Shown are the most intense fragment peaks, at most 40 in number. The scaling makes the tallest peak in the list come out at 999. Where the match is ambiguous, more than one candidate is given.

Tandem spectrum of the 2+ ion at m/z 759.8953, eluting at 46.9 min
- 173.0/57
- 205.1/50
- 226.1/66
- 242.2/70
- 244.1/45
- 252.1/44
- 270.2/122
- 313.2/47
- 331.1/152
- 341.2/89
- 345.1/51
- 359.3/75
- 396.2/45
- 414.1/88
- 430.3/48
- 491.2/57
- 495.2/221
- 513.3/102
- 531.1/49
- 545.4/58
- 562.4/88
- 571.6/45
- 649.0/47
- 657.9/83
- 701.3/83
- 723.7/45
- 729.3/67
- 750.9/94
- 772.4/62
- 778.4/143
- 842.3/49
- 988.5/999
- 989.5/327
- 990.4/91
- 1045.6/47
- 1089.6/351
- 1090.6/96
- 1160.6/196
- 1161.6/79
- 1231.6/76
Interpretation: VSTAATPITDAC(cam)AIK [very strong]
Mods: carbamidomethylation on C12; Calculated mass: 1517.7759 Da; Explained intensity: 79%; Backbone bonds with an ion: 8 of 14; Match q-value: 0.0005; Order taken from the database: V1-A4, P7-I8, A13-K15
Fragment assignments: 242.2 = y2-H2O | 270.2 = b3-H2O | 313.2 = y3-H2O | 331.1 = y3 | 341.2 = b4-H2O | 359.3 = b4 | 430.3 = b5 | 491.2 = y4 | 495.2 = y9++ | 513.3 = b6-H2O | 531.1 = b6 | 562.4 = y5 | 657.9 = y13-H2O++ | 701.3 = y14-H2O++ | 750.9 = precursor-H2O++ | 778.4 = y7 | 842.3 = b9 | 988.5 = y9 | 989.5 = y9 isotope | 1089.6 = y10 | 1090.6 = y10 isotope | 1160.6 = y11 | 1161.6 = y11 isotope

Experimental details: The proteins had been digested by trypsin. Note that the data were acquired on Orbitrap Fusion with HCD fragmentation. Fragments were measured at unit resolution, so match them within 0.5 m/z.